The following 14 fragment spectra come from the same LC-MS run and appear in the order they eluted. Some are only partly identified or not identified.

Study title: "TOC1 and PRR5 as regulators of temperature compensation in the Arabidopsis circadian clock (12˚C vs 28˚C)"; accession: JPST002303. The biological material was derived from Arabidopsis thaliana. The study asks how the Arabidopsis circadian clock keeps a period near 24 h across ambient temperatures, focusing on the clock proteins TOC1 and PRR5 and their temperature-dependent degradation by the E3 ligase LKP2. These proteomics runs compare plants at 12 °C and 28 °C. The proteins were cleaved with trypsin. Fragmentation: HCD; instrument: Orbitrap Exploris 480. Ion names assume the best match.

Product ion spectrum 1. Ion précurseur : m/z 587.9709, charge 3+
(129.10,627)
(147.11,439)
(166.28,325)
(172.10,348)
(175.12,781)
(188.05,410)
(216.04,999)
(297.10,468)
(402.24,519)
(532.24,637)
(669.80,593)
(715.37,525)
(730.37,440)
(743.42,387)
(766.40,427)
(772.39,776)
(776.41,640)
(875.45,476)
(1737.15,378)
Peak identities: 175.12 -> y1, 772.39 -> y7, 532.24 -> b4-H2O, 715.37 -> y6, 402.24 -> y3, 730.37 -> b13^2, 766.40 -> y13^2
First choice: ETYRVVNQGQGQVQR (high)
Share of listed intensity explained: 40%
Bond coverage: 6 of 14
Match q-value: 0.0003

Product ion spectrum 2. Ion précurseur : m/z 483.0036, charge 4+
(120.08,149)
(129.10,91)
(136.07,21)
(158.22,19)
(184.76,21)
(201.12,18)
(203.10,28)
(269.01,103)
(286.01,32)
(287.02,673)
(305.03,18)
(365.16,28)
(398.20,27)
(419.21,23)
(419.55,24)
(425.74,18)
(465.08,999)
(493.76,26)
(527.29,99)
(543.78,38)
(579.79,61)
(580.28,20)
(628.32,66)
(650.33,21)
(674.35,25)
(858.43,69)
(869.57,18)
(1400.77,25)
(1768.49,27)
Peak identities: 120.08 -> F immonium, 527.29 -> b4, 858.43 -> y7, 628.32 -> y11^2, 579.79 -> y10^2, 493.76 -> y8^2, 674.35 -> b5, 419.55 -> y11^3+i, 419.21 -> y11^3
First choice: QRIEFPGDKPKENNTR (high)
Share of listed intensity explained: 19%
Bond coverage: 5 of 15
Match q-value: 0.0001

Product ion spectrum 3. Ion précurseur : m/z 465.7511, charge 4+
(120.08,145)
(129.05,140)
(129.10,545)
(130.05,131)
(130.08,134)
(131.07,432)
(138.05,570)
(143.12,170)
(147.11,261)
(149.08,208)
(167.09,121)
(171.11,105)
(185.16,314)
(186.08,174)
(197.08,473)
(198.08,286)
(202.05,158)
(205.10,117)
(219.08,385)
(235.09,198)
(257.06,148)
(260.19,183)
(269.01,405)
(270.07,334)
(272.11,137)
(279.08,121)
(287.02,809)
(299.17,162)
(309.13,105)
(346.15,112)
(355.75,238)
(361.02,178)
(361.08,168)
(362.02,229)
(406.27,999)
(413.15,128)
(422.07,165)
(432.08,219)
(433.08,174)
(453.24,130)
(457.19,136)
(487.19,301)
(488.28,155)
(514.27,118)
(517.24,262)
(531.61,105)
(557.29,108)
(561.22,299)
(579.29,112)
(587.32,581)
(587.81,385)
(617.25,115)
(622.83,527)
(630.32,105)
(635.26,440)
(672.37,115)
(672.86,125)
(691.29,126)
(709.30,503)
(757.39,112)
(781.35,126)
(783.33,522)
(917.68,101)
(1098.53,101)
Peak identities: 587.32 -> y11^2, 129.10 -> y1-H2O, 622.83 -> y12^2, 219.08 -> b2, 517.24 -> b5, 147.11 -> y1, 260.19 -> y2, 488.28 -> y4, 130.08 -> y1-NH3, 453.24 -> b5-CH4SO, 672.86 -> y13^2+i, 672.37 -> y13^2
First choice: AM[Oxidation]IGQVAGGGRTEKPMLK (high)
Share of listed intensity explained: 22%
Bond coverage: 7 of 17
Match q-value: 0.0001

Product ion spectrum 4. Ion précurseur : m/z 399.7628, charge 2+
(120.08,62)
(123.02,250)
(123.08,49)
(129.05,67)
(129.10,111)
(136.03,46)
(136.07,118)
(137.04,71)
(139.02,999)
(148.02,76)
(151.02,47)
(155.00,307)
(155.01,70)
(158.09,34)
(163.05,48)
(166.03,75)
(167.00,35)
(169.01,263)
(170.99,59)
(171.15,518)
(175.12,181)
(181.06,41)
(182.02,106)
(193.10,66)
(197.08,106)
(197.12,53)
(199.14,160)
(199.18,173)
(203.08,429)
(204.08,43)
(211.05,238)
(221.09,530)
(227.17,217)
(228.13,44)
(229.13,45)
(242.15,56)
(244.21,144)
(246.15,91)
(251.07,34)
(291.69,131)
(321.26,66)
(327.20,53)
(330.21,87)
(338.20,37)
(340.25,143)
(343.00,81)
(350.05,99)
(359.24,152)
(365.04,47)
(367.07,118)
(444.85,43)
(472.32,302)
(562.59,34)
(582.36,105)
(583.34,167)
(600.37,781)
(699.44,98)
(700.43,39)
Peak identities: 600.37 -> y5, 171.15 -> a2, 472.32 -> y4, 175.12 -> y1, 583.34 -> y5-NH3, 199.14 -> b2, 359.24 -> y3, 699.44 -> y6, 246.15 -> y2, 327.20 -> b3, 229.13 -> y2-NH3, 158.09 -> y1-NH3
First choice: VVQILAR (very high)
Share of listed intensity explained: 30%
Bond coverage: 6 of 6
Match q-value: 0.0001

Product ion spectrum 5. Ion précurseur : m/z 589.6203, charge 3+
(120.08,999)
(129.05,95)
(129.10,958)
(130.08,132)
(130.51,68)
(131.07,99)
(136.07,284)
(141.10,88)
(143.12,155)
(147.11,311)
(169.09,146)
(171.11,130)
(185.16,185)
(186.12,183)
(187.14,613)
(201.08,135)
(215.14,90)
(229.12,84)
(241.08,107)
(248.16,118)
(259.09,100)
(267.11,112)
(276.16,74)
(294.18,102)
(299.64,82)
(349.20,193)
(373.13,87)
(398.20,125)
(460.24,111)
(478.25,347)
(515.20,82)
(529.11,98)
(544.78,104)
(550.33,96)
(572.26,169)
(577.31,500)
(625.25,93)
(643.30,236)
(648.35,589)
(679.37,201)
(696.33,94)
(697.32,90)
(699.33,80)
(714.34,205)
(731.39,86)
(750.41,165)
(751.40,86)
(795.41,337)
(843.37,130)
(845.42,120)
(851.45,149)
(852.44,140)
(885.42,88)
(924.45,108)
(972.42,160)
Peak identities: 120.08 -> F immonium, 129.10 -> y1-H2O, 648.35 -> y6, 577.31 -> y5, 478.25 -> y4, 795.41 -> y7, 147.11 -> y1, 643.30 -> b6, 714.34 -> b7, 349.20 -> y3, 572.26 -> b5, 972.42 -> b9, 143.12 -> int AV-CO, 201.08 -> int AE, 130.08 -> y1-NH3, 843.37 -> b8, 171.11 -> int AV, 398.20 -> y7^2, 248.16 -> y2, 460.24 -> y4-H2O, 924.45 -> y8, 241.08 -> int EE-H2O, 259.09 -> int EE, 696.33 -> b7-H2O, 373.13 -> int DEQ, 229.12 -> int VE
First choice: AKDEQAAEEFAVETTK (very high)
Share of listed intensity explained: 63%
Bond coverage: 11 of 15
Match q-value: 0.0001

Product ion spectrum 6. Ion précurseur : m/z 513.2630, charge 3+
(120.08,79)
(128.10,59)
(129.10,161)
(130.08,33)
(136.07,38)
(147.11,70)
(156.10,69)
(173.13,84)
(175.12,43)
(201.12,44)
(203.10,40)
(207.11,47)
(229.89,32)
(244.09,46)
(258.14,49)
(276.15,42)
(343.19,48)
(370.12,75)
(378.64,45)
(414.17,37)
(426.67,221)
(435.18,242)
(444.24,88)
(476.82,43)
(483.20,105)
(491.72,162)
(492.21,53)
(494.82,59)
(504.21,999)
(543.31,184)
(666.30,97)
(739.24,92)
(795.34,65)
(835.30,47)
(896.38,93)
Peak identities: 543.31 -> b5, 129.10 -> y1-H2O, 666.30 -> y5, 896.38 -> y7, 444.24 -> b4, 173.13 -> a2, 120.08 -> F immonium, 147.11 -> y1, 795.34 -> y6, 258.14 -> y2-H2O, 343.19 -> int KDV, 201.12 -> b2, 276.15 -> y2, 130.08 -> y1-NH3
First choice: SLKDVVTENEFEK (very high)
Share of listed intensity explained: 31%
Bond coverage: 8 of 12
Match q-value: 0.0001

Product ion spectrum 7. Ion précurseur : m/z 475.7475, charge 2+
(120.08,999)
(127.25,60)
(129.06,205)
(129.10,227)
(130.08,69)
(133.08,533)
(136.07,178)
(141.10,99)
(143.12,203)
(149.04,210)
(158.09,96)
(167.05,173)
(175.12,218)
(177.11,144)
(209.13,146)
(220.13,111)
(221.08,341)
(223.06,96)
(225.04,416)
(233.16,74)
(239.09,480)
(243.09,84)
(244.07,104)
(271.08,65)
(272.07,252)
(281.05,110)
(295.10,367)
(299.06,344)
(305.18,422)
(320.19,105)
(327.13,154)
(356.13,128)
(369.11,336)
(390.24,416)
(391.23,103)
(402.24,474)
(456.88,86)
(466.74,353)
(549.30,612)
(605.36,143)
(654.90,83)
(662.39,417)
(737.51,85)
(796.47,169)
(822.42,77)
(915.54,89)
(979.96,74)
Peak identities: 120.08 -> F immonium, 549.30 -> y5, 402.24 -> y4, 662.39 -> y6, 466.74 -> precursor-H2O^2, 272.07 -> b2-NH3, 175.12 -> y1, 158.09 -> y1-NH3, 822.42 -> y7, 271.08 -> b2-H2O
First choice: QC[Carbamidomethyl]LFGGLR (very high)
Share of listed intensity explained: 33%
Bond coverage: 5 of 7
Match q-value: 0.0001
From protein: Mitochondrial uncoupling protein 1 (PUMP1, O81845)

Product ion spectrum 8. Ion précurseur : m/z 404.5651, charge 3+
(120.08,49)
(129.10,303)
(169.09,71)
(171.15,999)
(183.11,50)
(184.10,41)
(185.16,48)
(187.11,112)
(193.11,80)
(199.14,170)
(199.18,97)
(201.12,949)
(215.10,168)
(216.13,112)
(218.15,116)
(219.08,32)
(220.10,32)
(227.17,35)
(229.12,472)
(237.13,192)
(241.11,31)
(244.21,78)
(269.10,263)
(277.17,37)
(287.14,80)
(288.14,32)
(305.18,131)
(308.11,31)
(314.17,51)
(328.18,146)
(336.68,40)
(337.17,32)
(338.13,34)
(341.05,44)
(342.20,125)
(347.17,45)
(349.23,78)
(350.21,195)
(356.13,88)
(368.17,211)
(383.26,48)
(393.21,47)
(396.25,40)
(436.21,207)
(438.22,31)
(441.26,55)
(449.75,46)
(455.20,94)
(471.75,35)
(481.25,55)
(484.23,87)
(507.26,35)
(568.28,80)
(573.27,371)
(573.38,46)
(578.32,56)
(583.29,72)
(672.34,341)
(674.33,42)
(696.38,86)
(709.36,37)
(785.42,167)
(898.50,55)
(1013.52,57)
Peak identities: 171.15 -> a2, 201.12 -> y2-NH3, 229.12 -> int DL, 573.27 -> y5, 672.34 -> y6, 269.10 -> int HM, 368.17 -> int VHM, 436.21 -> y4, 350.21 -> int IVH, 237.13 -> int VH, 199.14 -> b2, 215.10 -> int VD, 785.42 -> y7, 328.18 -> int VDL, 305.18 -> y3, 342.20 -> int DLI, 218.15 -> y2, 187.11 -> int VD-CO, 216.13 -> int SK, 199.18 -> int LI-CO, 455.20 -> int VHMS, 356.13 -> int HMS, 484.23 -> int HMSK, 287.14 -> y5^2, 1013.52 -> y9, 898.50 -> y8, 481.25 -> int IVHM, 441.26 -> int VDLI, 314.17 -> b3, 393.21 -> y7^2, 449.75 -> y8^2, 347.17 -> int MSK, 336.68 -> y6^2, 227.17 -> int LI, 507.26 -> y9^2, 338.13 -> int HMS-H2O, 219.08 -> int MS, 241.11 -> int HM-CO
First choice: VVDLIVHMSKA (very high)
Share of listed intensity explained: 80%
Bond coverage: 8 of 10
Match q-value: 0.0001

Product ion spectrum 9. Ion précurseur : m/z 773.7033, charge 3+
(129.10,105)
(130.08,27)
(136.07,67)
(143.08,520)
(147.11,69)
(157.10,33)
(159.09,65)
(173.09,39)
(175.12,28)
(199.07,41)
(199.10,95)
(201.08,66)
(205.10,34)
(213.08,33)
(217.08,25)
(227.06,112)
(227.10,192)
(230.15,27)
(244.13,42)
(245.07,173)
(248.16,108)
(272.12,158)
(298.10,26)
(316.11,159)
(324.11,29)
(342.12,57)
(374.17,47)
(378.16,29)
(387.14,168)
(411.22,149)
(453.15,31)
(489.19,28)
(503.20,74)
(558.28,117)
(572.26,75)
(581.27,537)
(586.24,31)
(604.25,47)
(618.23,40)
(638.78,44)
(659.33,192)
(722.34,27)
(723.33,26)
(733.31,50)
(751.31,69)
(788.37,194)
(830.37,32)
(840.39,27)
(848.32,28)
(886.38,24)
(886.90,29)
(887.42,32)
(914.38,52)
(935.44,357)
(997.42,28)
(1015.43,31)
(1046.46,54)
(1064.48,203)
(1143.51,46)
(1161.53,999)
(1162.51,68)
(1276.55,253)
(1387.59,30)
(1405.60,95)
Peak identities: 1064.48 -> b18-NH3^2, 136.07 -> Y immonium, 205.10 -> a2, 830.37 -> y13^2, 175.12 -> y1, 840.39 -> y6-NH3, 722.34 -> y11^2, 723.33 -> b13-NH3^2
First choice: TMADKLTDDQITEYRESFR (low)

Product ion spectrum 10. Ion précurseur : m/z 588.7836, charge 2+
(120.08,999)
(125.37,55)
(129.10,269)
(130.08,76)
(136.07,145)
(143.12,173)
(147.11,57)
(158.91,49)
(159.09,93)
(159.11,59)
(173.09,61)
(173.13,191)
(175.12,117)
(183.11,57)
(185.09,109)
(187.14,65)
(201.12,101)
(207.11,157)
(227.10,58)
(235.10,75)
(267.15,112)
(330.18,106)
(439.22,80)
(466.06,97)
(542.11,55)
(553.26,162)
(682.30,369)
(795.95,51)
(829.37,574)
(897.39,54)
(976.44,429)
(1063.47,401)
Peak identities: 120.08 -> F immonium, 829.37 -> y6, 976.44 -> y7, 1063.47 -> y8, 682.30 -> y5, 173.13 -> a2, 553.26 -> y4, 207.11 -> int SF-CO, 136.07 -> Y immonium, 175.12 -> y1, 330.18 -> b3-H2O, 201.12 -> b2, 439.22 -> y3, 235.10 -> int SF, 183.11 -> b2-H2O
First choice: LSFFENYTR (high)
Share of listed intensity explained: 73%
Bond coverage: 7 of 8
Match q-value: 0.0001

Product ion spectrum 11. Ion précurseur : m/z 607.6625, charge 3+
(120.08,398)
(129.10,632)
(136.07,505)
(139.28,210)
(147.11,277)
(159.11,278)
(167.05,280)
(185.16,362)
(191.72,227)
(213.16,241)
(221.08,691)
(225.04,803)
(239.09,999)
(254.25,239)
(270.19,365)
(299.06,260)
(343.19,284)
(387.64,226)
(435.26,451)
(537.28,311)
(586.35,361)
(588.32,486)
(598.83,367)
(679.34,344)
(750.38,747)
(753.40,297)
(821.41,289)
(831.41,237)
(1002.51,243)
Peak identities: 750.38 -> y7, 588.32 -> b5, 120.08 -> F immonium, 598.83 -> b12-NH3^2, 679.34 -> y6, 537.28 -> y4, 821.41 -> y8, 343.19 -> b6^2
First choice: FRNGIPLTTAAAANFTR (high)
Share of listed intensity explained: 28%
Bond coverage: 6 of 16
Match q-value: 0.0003
From protein: Proteasome subunit beta type-2-A (PBD1, O23714)

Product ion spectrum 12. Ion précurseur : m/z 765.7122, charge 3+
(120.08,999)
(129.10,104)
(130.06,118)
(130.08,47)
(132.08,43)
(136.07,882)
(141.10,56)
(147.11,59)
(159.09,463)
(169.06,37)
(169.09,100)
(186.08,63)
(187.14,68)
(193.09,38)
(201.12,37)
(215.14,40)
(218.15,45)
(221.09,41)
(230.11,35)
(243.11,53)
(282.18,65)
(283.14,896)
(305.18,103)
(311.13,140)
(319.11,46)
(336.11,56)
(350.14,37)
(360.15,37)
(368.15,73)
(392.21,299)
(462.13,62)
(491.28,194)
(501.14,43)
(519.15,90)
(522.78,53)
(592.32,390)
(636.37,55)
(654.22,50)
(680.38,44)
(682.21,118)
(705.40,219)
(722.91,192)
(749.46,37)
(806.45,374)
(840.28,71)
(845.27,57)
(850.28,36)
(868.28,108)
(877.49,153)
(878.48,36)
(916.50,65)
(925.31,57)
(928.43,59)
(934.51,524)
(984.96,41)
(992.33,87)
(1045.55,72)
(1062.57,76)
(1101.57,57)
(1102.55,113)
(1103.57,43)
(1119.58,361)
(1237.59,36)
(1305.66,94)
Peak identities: 136.07 -> Y immonium, 129.10 -> y1-H2O, 928.43 -> y16^2, 147.11 -> y1, 636.37 -> y5, 130.08 -> y1-NH3, 984.96 -> y17^2, 749.46 -> y6, 1237.59 -> y10
First choice: ASPALMDLSTADEEDLYGRLK (high)
Share of listed intensity explained: 14%
Bond coverage: 6 of 20
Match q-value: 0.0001

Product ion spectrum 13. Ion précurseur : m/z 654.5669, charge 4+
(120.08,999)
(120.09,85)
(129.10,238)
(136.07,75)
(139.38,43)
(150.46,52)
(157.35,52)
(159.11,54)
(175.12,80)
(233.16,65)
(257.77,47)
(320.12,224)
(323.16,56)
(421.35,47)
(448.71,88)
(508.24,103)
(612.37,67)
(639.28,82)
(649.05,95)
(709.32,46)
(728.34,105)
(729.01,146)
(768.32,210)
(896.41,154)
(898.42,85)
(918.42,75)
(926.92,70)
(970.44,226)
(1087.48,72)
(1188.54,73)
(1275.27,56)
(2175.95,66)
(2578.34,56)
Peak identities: 120.08 -> F immonium, 970.44 -> y17^2, 320.12 -> b3, 768.32 -> y6, 896.41 -> y7, 728.34 -> y20^3, 508.24 -> y4, 448.71 -> y7^2, 898.42 -> y15^2, 639.28 -> y5, 175.12 -> y1, 918.42 -> y16-NH3^2, 926.92 -> y16^2
First choice: DGFLGSVSGLGREEDTVKEMFGER (high)
Share of listed intensity explained: 63%
Bond coverage: 10 of 23
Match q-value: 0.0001

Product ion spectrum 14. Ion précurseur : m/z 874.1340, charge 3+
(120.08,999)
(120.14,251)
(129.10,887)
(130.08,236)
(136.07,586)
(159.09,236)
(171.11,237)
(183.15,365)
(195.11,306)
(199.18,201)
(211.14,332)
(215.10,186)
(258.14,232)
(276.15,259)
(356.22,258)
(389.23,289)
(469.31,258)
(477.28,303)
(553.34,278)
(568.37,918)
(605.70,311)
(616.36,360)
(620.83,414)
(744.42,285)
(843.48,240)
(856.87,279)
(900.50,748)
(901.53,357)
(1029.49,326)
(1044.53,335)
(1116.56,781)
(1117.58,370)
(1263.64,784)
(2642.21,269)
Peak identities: 120.08 -> b3-H2O^2, 568.37 -> b6, 129.10 -> y1-H2O, 1263.64 -> y11, 900.50 -> y8, 620.83 -> b14-H2O^2, 616.36 -> y5, 1044.53 -> b12, 744.42 -> y6, 276.15 -> y2, 469.31 -> b5, 356.22 -> b4, 843.48 -> y7, 171.11 -> int GL, 130.08 -> y1-NH3, 258.14 -> y2-H2O
First choice: KAGVLVGTGM[Oxidation]GGLTVFSEGVQNLIEK (high)
Share of listed intensity explained: 55%
Bond coverage: 10 of 25
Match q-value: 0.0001